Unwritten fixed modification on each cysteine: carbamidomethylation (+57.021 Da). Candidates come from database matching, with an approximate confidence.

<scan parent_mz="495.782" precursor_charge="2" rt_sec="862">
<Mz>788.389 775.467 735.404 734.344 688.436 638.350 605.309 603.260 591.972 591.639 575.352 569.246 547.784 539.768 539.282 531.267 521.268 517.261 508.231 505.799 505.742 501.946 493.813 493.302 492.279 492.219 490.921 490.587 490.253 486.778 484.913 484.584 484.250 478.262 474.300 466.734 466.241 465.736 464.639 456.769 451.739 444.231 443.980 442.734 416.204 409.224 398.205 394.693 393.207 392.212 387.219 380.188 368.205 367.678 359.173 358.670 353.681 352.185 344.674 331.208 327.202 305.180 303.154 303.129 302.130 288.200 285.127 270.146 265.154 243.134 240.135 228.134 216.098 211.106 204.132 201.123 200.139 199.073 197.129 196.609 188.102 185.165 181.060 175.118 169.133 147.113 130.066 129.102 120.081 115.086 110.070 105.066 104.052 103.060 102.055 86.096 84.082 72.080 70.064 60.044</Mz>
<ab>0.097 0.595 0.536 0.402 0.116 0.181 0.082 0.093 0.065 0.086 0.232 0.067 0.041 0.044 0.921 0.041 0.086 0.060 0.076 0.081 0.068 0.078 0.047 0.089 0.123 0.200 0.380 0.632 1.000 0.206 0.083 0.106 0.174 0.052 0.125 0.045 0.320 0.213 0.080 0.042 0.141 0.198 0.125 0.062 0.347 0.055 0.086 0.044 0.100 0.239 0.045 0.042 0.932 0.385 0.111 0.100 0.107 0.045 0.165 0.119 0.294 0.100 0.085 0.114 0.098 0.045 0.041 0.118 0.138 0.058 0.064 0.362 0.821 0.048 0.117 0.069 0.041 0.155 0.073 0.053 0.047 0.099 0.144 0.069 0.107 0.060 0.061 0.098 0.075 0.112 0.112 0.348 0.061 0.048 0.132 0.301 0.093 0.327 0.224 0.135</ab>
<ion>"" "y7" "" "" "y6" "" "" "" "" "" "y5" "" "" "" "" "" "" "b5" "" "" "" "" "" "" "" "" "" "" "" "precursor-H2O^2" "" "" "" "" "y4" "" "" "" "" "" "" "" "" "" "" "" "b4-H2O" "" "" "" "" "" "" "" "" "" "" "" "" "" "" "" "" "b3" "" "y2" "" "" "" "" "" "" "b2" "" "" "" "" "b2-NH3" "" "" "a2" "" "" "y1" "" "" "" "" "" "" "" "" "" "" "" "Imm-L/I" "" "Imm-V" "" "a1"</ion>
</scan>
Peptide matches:
1. SQSLTSVIR (prob. 98%)
Modifications: none | Chemical formula: C41H75N13O15 | Bond coverage: 6 of 8 | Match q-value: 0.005 | Residues whose order the peaks leave open: S1-Q2, S6-V7

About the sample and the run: Peptides were generated by digestion with trypsin. Fragmentation used: CID.